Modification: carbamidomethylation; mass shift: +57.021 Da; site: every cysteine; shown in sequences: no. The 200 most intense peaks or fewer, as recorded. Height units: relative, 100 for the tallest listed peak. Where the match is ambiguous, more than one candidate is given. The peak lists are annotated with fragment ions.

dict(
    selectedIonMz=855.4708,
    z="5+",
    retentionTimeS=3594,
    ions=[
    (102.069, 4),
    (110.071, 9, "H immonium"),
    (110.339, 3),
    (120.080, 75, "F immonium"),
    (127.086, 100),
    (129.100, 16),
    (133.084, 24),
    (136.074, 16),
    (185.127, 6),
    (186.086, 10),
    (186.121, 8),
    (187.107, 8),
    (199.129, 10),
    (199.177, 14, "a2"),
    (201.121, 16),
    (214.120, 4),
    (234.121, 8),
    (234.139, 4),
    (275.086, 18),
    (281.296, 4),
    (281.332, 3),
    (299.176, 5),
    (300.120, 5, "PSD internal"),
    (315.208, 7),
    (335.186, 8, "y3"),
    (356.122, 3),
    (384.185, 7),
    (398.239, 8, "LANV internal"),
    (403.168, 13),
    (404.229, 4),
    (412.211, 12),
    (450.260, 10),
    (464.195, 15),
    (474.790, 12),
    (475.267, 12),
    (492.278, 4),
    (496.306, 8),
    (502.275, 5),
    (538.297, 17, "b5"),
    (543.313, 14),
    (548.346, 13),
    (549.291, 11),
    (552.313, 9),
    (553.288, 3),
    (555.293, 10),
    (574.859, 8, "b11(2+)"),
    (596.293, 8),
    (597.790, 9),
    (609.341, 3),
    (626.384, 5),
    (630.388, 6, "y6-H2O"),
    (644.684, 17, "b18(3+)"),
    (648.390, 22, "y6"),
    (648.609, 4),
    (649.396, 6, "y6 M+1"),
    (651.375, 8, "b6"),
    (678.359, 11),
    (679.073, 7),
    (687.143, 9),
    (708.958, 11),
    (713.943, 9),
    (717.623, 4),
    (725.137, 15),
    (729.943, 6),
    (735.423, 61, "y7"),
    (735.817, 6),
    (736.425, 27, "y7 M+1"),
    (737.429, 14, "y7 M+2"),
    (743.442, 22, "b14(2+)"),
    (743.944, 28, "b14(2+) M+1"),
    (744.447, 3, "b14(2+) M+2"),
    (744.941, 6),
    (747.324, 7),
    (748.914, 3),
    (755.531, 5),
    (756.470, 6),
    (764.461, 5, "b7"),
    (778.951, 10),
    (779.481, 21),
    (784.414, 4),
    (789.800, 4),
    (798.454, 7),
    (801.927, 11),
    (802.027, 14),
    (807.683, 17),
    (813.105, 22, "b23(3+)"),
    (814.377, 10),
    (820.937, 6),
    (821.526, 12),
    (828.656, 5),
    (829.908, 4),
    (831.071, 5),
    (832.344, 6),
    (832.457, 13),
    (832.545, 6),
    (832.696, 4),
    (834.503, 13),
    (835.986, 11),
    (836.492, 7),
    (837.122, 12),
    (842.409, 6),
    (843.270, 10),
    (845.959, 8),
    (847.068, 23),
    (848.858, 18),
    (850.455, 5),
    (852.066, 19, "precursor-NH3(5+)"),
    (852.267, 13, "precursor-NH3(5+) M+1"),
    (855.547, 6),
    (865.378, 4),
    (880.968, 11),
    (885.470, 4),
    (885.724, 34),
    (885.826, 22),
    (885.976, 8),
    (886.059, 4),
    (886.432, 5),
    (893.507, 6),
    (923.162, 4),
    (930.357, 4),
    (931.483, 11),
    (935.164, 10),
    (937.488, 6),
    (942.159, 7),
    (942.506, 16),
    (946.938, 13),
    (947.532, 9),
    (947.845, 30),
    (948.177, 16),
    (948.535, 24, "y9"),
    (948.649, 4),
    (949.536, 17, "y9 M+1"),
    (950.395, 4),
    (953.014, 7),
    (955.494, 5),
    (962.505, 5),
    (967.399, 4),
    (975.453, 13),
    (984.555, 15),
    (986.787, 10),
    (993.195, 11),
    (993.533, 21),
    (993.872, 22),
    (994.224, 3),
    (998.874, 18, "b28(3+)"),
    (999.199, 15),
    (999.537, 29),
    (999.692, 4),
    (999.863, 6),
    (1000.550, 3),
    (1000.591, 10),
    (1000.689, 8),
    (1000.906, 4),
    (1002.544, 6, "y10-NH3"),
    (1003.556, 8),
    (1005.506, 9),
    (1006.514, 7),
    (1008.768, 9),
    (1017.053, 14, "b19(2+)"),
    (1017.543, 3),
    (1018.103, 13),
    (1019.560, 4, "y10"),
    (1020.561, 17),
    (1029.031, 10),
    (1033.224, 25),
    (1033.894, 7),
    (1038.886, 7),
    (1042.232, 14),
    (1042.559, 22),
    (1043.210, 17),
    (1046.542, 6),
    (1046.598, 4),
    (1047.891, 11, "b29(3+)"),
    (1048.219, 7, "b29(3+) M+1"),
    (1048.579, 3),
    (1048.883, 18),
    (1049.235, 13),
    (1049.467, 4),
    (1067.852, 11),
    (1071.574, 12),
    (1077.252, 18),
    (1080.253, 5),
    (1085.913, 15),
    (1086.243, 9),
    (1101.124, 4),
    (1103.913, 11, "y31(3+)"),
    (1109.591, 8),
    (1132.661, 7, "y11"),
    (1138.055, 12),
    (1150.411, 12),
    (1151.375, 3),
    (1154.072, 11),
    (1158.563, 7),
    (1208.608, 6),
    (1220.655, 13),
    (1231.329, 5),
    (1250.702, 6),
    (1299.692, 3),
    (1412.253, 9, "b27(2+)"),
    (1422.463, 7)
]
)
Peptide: LLSHSLLVTLASHLPSDFTPAVHASLDK(+43.01)FLANVSTVLTSK (prob. 35%)
Precursor neutral mass: 4272.318 Da

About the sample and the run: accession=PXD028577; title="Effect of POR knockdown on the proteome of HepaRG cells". Species: Homo sapiens. Experimental condition: strain: HepaRG; material: differentiated HepaRG cells. Protease: trypsin. The instrument in this experiment was 6550 iFunnel Q-TOF LC/MS.